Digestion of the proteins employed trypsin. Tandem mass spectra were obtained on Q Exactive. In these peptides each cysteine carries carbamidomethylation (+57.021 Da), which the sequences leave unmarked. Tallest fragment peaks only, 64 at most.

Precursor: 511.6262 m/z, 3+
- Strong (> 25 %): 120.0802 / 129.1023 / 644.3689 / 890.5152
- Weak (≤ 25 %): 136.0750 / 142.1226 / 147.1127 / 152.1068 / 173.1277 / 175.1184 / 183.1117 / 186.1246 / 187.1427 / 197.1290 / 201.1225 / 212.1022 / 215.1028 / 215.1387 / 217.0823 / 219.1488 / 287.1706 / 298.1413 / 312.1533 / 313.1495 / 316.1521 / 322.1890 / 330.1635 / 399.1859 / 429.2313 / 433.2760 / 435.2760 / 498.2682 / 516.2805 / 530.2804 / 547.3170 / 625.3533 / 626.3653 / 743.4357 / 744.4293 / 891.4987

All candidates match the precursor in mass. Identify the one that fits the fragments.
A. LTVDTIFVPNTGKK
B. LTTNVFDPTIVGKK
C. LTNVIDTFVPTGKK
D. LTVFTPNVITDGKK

A, sequence LTVDTIFVPNTGKK. b and y ions that find a matching peak: 9 for A, 2 for B, 3 for C and 2 for D.

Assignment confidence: 99%
Annotated peaks: immonium F (120.0802), y1-H2O (129.1023), y1 (147.1127), internal TV-CO (173.1277), internal TV-H2O (183.1117), internal GK (186.1246), a2 (187.1427), b2-H2O (197.1290), internal TV (201.1225), internal PN (212.1022), internal VD (215.1028), b2 (215.1387), internal DT (217.0823), internal TGK (287.1706), internal TVD-H2O (298.1413), internal DTI-H2O (312.1533), internal PNT (313.1495), internal TVD (316.1521), internal DTI (330.1635), b4 (429.2313), y4 (433.2760), internal PNTGK (498.2682), b5 (530.2804), y5 (547.3170), b6-H2O (625.3533), y6-H2O (626.3653), y6 (644.3689), y7 (743.4357), y8 (890.5152)